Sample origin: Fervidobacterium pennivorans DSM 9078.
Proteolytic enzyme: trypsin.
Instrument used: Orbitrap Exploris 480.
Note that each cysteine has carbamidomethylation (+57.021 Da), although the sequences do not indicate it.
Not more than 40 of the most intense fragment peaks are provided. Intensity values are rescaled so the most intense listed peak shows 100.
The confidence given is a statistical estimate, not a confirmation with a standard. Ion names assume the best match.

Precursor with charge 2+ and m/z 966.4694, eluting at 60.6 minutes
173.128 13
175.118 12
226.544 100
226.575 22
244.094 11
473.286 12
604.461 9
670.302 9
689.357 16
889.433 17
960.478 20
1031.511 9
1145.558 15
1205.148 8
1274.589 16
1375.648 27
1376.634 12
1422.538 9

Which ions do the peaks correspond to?
175.118: y1 +R, 473.286: y4 +AQV, 689.357: y6 +TD, 889.433: y8 +AE, 960.478: y9 +A, 1031.511: y10 +A, 1145.558: y11 +N, 1274.589: y12 +E, 1375.648: y13 +T, 173.128: a2, 244.094: internal DQ

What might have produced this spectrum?
SLDQLTENAAAETDAQVR, 99%

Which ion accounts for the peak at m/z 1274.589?
Ion: y12. m/z: 1274.589. Corresponds to the last 12 residues (ENAAAETDAQVR), charge 1+.